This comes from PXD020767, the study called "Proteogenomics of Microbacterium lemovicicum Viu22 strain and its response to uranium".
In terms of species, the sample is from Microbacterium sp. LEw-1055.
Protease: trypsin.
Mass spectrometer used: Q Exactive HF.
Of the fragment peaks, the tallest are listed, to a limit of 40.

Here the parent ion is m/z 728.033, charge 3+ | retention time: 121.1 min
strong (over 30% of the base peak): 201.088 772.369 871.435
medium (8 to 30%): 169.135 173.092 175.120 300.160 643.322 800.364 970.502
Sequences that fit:
1. AEVPVTC[+57.0215]DVQLVVEYYAAR	90%
Modifications: carbamidomethylation on C7 | Formula: C97H152N24O31S | Calculated mass: 2181.0776 Da | Backbone bonds with an ion: 7 of 18 | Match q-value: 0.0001 | Source protein: Small ribosomal subunit protein uS4 (rpsD, A0A147ESQ4) | Residues: 191-209
What each peak is:
- 173.092: a2
- 175.120: y1
- 201.088: b2
- 300.160: b3
- 643.322: y5
- 772.369: y6
- 871.435: y7
- 970.502: y8